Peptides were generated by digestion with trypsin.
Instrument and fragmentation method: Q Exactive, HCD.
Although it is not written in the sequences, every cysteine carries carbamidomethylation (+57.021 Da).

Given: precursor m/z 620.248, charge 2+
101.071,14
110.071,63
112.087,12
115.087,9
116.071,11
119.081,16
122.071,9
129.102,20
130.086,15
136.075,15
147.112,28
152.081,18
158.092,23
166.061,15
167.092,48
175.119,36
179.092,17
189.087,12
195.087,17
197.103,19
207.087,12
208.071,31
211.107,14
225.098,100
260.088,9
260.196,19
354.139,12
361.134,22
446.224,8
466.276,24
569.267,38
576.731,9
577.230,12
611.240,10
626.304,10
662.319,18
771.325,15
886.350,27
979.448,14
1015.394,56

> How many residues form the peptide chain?
A total of 11 residues.

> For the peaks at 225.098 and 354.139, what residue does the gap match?
Taking the difference yields 129.041, in agreement with glutamate (E), residue mass 129.043.

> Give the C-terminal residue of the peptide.
R (arginine).

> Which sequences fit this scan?
SHEDSDSYGSR, probability 99%

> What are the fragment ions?
110.071 is imm(H), 112.087 is imm(R-17), 136.075 is imm(Y), 158.092 is y1-17, 175.119 is y1, 197.103 is a2, 207.087 is b2-18, 225.098 is b2, 354.139 is b3, 569.267 is y5, 576.731 is y10(2+), 577.230 is y10(2+) 13C, 611.240 is p-18(2+), 771.325 is y7, 886.350 is y8, 1015.394 is y9